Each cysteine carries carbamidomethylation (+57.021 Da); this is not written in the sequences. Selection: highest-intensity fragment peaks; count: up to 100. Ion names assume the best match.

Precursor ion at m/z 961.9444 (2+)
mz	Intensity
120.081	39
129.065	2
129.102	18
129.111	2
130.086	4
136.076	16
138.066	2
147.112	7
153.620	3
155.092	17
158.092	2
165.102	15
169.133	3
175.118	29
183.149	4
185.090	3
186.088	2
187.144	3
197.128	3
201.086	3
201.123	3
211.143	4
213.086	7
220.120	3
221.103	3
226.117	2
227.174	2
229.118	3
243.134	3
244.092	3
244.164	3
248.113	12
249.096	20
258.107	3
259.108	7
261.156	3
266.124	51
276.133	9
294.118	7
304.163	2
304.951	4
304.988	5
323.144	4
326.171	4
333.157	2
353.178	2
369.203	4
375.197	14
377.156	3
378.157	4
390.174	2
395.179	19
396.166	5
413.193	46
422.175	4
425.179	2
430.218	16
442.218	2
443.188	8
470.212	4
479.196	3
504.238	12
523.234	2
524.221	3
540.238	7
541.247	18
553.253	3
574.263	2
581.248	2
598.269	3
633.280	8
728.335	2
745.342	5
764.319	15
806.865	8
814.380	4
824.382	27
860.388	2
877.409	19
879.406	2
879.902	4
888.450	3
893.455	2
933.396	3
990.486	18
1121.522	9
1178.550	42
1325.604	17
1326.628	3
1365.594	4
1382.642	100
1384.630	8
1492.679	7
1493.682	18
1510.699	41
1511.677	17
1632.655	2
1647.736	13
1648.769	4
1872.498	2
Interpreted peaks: y1 +R 175.118, y2 +E 304.163, y3 +A 375.197, y4 +E 504.238, y5 +E 633.280, y6 +M 764.319, y7 +L 877.409, y8 +L 990.486, y9 +M 1121.522, y10 +G 1178.550, y11 +F 1325.604, y12 +G 1382.642, y13 +Q 1510.699, y14 +H 1647.736, y14(2+) 824.382, b2 +FQ 276.133, b3 +H 413.193, b4 +Q 541.247, b5 +G 598.269, b6 +F 745.342, b8 +GM 933.396, y1-NH3 158.092, y7-NH3 860.388, y12-NH3 1365.594, y13-H2O 1492.679, y13-NH3 1493.682, y15-H2O(2+) 879.406, y15-NH3(2+) 879.902, b2-NH3 259.108, b3-H2O 395.179, b3-NH3 396.166, b4-H2O 523.234, b4-NH3 524.221, b5-NH3 581.248, int(QG) 186.088, int(EA) 201.086, int(LL) 227.174, int(QH) 266.124, int(HQG) 323.144, int(QGFG) 390.174, int(HQGF) 470.212, imm(F) 120.081
Suggested sequence: FQHQGFGMLLMEEAER
Est. probability: 0.99
Modifications: none
Formula: C84H127N23O25S2
Monoisotopic mass: 1921.8815 Da
Backbone bonds with an ion: 14 of 15
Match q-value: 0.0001
Source protein: Elongator complex protein 3 (Elp3, Q9CZX0)
Species: Mus musculus
Order not fixed by the main ion series: F1-Q2

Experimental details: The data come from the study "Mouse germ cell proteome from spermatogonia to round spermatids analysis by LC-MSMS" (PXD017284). The sample is from Mus musculus. Digestion protease: trypsin. The measurements used Q Exactive HF as the mass spectrometer and HCD for fragmentation.